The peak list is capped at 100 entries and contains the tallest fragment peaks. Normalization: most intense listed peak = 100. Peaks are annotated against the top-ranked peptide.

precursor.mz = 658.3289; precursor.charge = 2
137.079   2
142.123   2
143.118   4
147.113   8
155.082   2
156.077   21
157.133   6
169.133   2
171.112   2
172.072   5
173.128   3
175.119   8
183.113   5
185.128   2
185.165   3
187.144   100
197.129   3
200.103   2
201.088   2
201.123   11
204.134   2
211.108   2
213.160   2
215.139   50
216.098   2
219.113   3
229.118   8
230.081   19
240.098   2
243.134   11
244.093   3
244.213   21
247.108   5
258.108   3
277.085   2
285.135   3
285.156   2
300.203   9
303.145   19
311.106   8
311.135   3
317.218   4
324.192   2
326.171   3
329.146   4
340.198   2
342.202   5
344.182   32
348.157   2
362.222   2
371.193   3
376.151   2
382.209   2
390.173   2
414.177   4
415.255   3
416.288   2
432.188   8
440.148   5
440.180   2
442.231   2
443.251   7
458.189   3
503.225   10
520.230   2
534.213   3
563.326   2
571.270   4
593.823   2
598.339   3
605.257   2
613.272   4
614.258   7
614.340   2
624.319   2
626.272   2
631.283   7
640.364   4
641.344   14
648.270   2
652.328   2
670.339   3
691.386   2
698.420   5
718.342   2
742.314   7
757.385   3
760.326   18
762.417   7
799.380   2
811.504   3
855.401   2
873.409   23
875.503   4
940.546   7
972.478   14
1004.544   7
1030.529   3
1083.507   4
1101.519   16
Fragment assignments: 156.077 = y(1) | 303.145 = y(2) | 432.188 = y(3) | 503.225 = y(4) | 631.283 = y(5) | 760.326 = y(6) | 873.409 = y(7) | 972.478 = y(8) | 1101.519 = y(9) | 215.139 = b(2) | 344.182 = b(3) | 443.251 = b(4) | 285.135 = y(2)-H2O | 414.177 = y(3)-H2O | 613.272 = y(5)-H2O | 614.258 = y(5)-NH3 | 742.314 = y(6)-H2O | 855.401 = y(7)-H2O | 1083.507 = y(9)-H2O | 197.129 = b(2)-H2O | 326.171 = b(3)-H2O | 187.144 = a(2) | 415.255 = a(4) | 185.165 = internal VI-CO | 200.103 = internal QA | 201.088 = internal AE | 201.123 = internal EV-CO | 211.108 = internal EV-H2O | 213.160 = internal VI | 229.118 = internal EV | 240.098 = internal EQ-H2O | 243.134 = internal LE | 258.108 = internal EQ | 311.135 = internal EQA-H2O | 324.192 = internal LEV-H2O | 329.146 = internal EQA | 342.202 = internal LEV | 348.157 = internal AEF | 371.193 = internal IEQ | 442.231 = internal IEQA | 458.189 = internal EQAE
Peptide: TLEVIEQAEFH
Estimated probability: 99%
Monoisotopic mass: 1314.6456 Da | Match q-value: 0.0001 | Taxon: Entamoeba histolytica | Measured neutral mass: 1314.643 Da | Residues the ladder does not order: T1-L2

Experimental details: The sample was prepared from Entamoeba histolytica HM-1:IMSS. The sample: strain: HM-1:IMSS; material: trophozoites; genotype: empty vector (pEhEx-HA mock); treatment: DSP crosslinking; medium: BIS medium; extract: anti-HA co-immunoprecipitation eluate. Protease used: trypsin. The data come from Orbitrap Fusion Lumos.